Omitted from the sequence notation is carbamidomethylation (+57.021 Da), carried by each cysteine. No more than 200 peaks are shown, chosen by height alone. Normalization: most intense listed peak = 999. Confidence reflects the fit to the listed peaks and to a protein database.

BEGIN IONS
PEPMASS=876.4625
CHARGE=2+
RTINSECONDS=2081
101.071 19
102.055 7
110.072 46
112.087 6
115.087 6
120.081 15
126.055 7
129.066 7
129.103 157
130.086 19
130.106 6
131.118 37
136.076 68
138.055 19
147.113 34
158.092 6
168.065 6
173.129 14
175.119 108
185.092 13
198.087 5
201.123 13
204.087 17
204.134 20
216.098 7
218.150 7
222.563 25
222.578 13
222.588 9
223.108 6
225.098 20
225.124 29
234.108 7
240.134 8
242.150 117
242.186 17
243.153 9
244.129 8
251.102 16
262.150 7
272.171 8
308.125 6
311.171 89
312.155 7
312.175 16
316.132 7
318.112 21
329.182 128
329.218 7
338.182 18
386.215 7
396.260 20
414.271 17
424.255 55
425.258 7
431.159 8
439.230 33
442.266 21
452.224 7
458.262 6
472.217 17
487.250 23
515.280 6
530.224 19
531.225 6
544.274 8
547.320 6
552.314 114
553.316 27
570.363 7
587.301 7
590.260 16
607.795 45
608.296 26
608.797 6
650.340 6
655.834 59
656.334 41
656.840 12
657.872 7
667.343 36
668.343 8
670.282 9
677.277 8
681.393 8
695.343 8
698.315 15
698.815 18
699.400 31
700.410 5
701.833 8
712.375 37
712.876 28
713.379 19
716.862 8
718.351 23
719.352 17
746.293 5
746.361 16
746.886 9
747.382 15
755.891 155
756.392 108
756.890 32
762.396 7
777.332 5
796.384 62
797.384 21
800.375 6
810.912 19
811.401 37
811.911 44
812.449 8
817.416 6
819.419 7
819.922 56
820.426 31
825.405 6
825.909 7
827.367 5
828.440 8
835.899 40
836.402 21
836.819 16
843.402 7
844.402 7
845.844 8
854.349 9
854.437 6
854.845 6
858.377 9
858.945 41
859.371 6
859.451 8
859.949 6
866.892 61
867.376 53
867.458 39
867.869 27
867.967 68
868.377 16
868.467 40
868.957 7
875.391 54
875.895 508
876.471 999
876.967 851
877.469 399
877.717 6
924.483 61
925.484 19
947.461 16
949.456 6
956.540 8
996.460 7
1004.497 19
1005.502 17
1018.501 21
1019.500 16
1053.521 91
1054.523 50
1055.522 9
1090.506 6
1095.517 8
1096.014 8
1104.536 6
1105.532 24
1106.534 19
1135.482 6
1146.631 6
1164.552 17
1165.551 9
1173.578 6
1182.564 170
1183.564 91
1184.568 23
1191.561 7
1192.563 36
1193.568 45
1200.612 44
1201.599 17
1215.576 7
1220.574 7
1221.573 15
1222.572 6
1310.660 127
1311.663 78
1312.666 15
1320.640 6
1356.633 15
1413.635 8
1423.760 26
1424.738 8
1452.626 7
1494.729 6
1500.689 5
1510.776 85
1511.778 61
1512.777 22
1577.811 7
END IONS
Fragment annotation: y1 +R 175.119, y2 +Y 338.182, y3 +T 439.230, y4 +I 552.314, y5 +D 667.343, y6 +E 796.384, y7 +K 924.483, y8 +E 1053.521, y9 +E 1182.564, y10 +K 1310.660, y10 2+ 655.834, y11 2+ +I 712.375, y12 +S 1510.776, y12 2+ 755.891, y13 2+ +Q 819.922, b2 +IQ 242.150, b3 +S 329.182, b4 +I 442.266, b5 +K 570.363, b6 +E 699.400, b7 +E 828.440, b8 +K 956.540, b10 +ED 1200.612, b13 +ITY 1577.811, y1-NH3 158.092, y9-H2O 1164.552, y12-H2O 2+ 746.886, y12-NH3 2+ 747.382, y13-H2O 2+ 810.912, y13-NH3 2+ 811.401, b2-NH3 225.124, b3-H2O 311.171, b3-NH3 312.155, b4-H2O 424.255, b6-H2O 681.393, a4 414.271, prec-H2O 2+ 867.458, int(SI-CO) 173.129, int(QS-H2O) 198.087, int(SI) 201.123, int(QS) 216.098, int(IK) 242.186, int(SIK) 329.218, int(SIKE) 458.262, int(KEEK) 515.280, Imm-Q 101.071, Imm-E 102.055, Imm-R-NH3 112.087, Imm-Y 136.076, b2 isotope 243.153, b3-H2O isotope 312.175, b4-H2O isotope 425.258, y4 isotope 553.316, y10 2+ isotope 656.334, y10 2+ 2nd isotope 656.840, y5 isotope 668.343, b6 isotope 700.410, y11 2+ isotope 712.876, y11 2+ 2nd isotope 713.379, y12 2+ isotope 756.392, y12 2+ 2nd isotope 756.890, y6 isotope 797.384, y13 2+ isotope 820.426, prec-H2O 2+ isotope 867.967, prec-H2O 2+ 2nd isotope 868.467, y7 isotope 925.484, y8 isotope 1054.523, y8 2nd isotope 1055.522, y9-H2O isotope 1165.551, y9 isotope 1183.564, y9 2nd isotope 1184.568, y10 isotope 1311.663, y10 2nd isotope 1312.666, y12 isotope 1511.778, y12 2nd isotope 1512.777
Ranking:
1) IQSIKEEKEDITYR: high
Mods: none
Theoretical neutral mass: 1750.9101 Da
Intensity explained: 39%
Bonds covered: 13 of 13
From protein: Unconventional myosin-IXb (MYO9B, Q13459)
Position in protein: 1970-1983
Protein's organism: Homo sapiens
Observed mass: 1750.910 Da
Residues whose order the peaks leave open: none

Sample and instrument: Taxon: Homo sapiens. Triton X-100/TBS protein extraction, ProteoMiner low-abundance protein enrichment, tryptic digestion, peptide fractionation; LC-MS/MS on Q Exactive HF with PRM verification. Sample conditions: material: bladder tissue; method: LC-MS/MS, Q Exactive HF. The protease here was trypsin. How were the ions fragmented? By HCD.